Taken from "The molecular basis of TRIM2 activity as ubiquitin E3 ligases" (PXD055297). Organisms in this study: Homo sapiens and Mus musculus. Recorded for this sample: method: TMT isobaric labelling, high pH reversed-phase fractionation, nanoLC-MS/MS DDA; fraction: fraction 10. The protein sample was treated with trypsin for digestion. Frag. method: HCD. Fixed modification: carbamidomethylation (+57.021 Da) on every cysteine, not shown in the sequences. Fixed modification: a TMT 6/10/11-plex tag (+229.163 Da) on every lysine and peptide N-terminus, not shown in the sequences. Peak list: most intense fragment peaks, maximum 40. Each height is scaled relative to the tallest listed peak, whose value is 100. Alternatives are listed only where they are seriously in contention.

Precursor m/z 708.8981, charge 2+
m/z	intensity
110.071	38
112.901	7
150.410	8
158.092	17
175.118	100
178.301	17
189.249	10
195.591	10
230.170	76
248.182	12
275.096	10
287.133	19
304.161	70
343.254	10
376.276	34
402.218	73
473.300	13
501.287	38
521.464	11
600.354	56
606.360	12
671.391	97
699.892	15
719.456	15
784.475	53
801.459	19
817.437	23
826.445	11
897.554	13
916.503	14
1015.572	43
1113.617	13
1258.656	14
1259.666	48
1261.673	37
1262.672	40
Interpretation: GDVVALLSEER
Certainty: confident, 99%
Other contenders: nothing close
Elemental formula: C58[13C]4H106N15[15N]O21 | Theoretical neutral mass: 1415.7823 Da | Share of listed intensity explained: 66% | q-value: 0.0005 | Protein match: SH3 domain-binding protein 4 (Sh3bp4, Q921I6) | Location: 679-689 | Order taken from the database: G1-D2, S8-E9
Matched peaks:
110.071	38	?
112.901	7	?
150.410	8	?
158.092	17	y1-NH3
175.118	100	y1
178.301	17	?
189.249	10	?
195.591	10	?
230.170	76	cleaved tag
248.182	12	?
275.096	10	?
287.133	19	y2-NH3
304.161	70	y2
343.254	10	?
376.276	34	?
402.218	73	b2
473.300	13	?
501.287	38	b3
521.464	11	?
600.354	56	b4
606.360	12	?
671.391	97	b5
699.892	15	prec-H2O 2+
719.456	15	?
784.475	53	b6
801.459	19	?
817.437	23	y7
826.445	11	?
897.554	13	b7
916.503	14	y8
1015.572	43	y9
1113.617	13	b9
1258.656	14	?
1259.666	48	?
1261.673	37	?
1262.672	40	?